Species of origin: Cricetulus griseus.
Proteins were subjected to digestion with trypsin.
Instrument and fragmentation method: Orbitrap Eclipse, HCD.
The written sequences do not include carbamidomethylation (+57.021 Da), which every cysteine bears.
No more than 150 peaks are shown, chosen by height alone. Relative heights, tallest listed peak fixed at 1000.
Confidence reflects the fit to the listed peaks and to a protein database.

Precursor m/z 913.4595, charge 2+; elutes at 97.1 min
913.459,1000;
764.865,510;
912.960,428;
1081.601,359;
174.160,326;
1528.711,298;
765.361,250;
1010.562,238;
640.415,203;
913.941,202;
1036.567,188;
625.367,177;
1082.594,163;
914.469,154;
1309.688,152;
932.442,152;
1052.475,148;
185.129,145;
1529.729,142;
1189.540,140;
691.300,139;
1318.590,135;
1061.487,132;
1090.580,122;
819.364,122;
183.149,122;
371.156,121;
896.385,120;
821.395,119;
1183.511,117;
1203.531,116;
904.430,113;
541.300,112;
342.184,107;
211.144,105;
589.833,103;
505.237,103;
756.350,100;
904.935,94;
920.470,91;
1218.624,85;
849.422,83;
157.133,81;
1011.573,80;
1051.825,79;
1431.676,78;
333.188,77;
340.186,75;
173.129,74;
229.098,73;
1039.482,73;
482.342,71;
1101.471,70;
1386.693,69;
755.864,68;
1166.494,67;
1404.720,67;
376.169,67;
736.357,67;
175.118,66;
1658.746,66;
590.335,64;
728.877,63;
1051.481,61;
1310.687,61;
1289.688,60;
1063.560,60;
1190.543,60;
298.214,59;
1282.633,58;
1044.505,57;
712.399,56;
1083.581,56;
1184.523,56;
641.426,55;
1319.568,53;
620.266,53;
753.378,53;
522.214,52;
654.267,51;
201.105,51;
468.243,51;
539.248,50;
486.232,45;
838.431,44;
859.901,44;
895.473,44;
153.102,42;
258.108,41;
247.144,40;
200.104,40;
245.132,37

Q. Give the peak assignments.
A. 175.118: y1+; 333.188: y3+; 505.237: y5+; 620.266: y6+; 691.300: y7+; 819.364: y8+; 932.442: y9+; 1061.487: y10+; 1189.540: y11+; 1318.590: y12+; 1431.676: y13+; 1528.711: y14+; 764.865: y14++; 821.395: y15++; 185.129: b2+; 298.214: b3+; 755.864: y14-H2O++; 756.350: y14-NH3++; 157.133: a2+; 340.186: internal-PLE; 468.243: internal-PLEQ; 765.361: y14++ M+1; 1190.543: y11+ M+1

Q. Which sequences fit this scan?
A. ALLPLEQELQADGDGTR
Posterior probability: 90%

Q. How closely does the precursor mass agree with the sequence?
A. The theoretical m/z is 913.4682, which gives an error of -9.5 ppm.

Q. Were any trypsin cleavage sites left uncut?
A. Zero.